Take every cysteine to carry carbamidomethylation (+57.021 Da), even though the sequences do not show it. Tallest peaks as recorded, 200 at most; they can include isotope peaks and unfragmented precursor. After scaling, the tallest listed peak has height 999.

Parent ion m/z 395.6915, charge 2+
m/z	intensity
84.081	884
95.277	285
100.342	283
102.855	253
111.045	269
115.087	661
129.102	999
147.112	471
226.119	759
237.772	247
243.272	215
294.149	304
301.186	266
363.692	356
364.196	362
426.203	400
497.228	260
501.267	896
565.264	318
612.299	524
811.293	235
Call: PQAEAM(ox)K 98%
Formula: C32H55N9O12S
Monoisotopic mass: 789.3691 Da
Error: -0.8 ppm
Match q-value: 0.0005
From protein: Adenylate kinase (adk, Q1LR08)
Peptide ends: one end was not made by the enzyme
Residues the ladder does not order: P1-Q2, A3-E4
Assignments: 147.112 (y1), 294.149 (y2), 565.264 (y5), 226.119 (b2), 426.203 (b4), 497.228 (b5), 129.102 (y1-H2O), 301.186 (y3-CH4SO), 501.267 (y5-CH4SO), 363.692 (parent-CH4SO++), 84.081 (K-NH3 immonium)

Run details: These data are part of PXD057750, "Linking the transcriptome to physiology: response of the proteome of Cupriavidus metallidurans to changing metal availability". The sample material stems from Cupriavidus metallidurans CH34. The proteins underwent trypsin digestion. Fragmentation by HCD; spectra measured on Orbitrap Exploris 480.